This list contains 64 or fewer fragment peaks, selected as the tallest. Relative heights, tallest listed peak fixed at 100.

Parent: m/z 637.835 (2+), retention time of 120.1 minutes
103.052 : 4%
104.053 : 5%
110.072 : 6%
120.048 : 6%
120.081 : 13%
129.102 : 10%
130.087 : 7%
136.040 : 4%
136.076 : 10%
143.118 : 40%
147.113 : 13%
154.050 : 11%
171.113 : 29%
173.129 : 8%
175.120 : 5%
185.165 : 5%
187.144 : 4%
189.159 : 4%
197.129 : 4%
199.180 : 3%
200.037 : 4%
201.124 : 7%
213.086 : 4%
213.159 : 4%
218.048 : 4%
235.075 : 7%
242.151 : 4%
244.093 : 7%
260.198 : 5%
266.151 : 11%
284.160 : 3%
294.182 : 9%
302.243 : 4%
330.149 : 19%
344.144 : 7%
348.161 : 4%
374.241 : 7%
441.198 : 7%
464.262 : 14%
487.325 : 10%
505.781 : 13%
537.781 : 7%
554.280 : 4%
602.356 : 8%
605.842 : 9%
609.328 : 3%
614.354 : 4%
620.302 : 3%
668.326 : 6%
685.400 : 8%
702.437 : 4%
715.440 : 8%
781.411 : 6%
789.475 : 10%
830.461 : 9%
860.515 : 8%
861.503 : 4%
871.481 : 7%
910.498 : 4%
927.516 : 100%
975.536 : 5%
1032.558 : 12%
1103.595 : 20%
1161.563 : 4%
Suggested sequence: unidentified

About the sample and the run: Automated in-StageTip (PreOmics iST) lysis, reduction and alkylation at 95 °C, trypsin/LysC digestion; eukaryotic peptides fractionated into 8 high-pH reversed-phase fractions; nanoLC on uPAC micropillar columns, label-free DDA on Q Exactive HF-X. Sample details: organism: Gallus gallus; fraction: high-pH fraction 7. The protein sample was treated with trypsin for digestion. The spectra were recorded with HCD fragmentation.